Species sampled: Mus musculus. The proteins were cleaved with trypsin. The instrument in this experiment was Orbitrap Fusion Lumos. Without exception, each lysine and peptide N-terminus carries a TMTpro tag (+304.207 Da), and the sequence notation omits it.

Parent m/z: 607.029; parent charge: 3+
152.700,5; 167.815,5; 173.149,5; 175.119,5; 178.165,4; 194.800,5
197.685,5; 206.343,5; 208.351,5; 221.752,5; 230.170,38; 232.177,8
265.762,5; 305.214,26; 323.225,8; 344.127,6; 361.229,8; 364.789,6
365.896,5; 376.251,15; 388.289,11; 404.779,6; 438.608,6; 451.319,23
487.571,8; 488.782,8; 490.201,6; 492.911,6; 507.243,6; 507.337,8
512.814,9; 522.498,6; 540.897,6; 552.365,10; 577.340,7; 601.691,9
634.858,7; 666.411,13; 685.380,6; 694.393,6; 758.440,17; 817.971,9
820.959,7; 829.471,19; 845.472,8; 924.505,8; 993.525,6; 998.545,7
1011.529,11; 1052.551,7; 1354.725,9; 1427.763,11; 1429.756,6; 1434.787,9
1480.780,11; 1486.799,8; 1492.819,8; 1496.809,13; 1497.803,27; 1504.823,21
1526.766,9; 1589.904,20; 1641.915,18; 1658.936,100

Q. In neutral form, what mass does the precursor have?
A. Neutral mass = 3 × (m/z − 1.00728) = 1818.065 Da.

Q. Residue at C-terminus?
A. K, that is, lysine.

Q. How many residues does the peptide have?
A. Number of residues: 8.

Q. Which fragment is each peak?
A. 305.21 = whole tag; 376.25 = b1; 404.78 = b2²⁺; 451.32 = y1; 512.81 = b4²⁺; 552.37 = y2; 577.34 = b5²⁺; 666.41 = y3; 924.51 = y5; 993.53 = y6-H2O; 1011.53 = y6

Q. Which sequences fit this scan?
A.
1. AKSEENTK	near certain